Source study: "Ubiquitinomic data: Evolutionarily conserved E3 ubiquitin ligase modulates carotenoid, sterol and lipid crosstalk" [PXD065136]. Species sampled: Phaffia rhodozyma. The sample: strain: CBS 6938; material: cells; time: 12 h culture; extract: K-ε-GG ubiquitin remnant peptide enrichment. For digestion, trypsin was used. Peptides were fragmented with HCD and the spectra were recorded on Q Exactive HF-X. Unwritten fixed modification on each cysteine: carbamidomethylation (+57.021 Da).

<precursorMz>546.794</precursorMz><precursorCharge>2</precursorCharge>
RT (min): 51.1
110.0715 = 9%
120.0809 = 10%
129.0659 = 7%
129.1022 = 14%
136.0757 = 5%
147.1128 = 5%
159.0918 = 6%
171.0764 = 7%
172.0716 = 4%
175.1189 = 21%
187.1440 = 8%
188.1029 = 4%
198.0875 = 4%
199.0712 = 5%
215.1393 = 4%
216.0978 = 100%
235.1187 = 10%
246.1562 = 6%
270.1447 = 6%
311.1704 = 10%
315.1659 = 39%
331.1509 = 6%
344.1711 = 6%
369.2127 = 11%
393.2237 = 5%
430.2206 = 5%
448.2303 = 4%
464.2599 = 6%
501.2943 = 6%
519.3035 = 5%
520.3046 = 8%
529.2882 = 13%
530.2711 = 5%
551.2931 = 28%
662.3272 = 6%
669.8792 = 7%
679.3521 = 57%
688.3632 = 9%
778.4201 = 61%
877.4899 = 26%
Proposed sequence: TNVVQSAFAR
Estimated confidence: 99%
Other candidates: none found
Modified residues: none
Formula: C47H77N15O15
Bonds covered: 8 of 9
Source protein: Phosphoinositide phosphatase SAC1 (A0A0F7SKH9)
Position in protein: 620-629
Species: Phaffia rhodozyma
Observed mass: 1091.573 Da
Order not fixed by the main ion series: T1-N2
Ion assignments:
110.0715 = 9% [?]
120.0809 = 10% [imm F]
129.0659 = 7% [?]
129.1022 = 14% [?]
136.0757 = 5% [?]
147.1128 = 5% [?]
159.0918 = 6% [?]
171.0764 = 7% [?]
172.0716 = 4% [?]
175.1189 = 21% [y1+]
187.1440 = 8% [?]
188.1029 = 4% [a2+]
198.0875 = 4% [b2-H2O+]
199.0712 = 5% [b2-NH3+]
215.1393 = 4% [?]
216.0978 = 100% [b2+]
235.1187 = 10% [?]
246.1562 = 6% [y2+]
270.1447 = 6% [?]
311.1704 = 10% [?]
315.1659 = 39% [b3+]
331.1509 = 6% [?]
344.1711 = 6% [?]
369.2127 = 11% [?]
393.2237 = 5% [y3+]
430.2206 = 5% [?]
448.2303 = 4% [?]
464.2599 = 6% [y4+]
501.2943 = 6% [?]
519.3035 = 5% [?]
520.3046 = 8% [?]
529.2882 = 13% [?]
530.2711 = 5% [?]
551.2931 = 28% [y5+]
662.3272 = 6% [y6-NH3+]
669.8792 = 7% [?]
679.3521 = 57% [y6+]
688.3632 = 9% [?]
778.4201 = 61% [y7+]
877.4899 = 26% [y8+]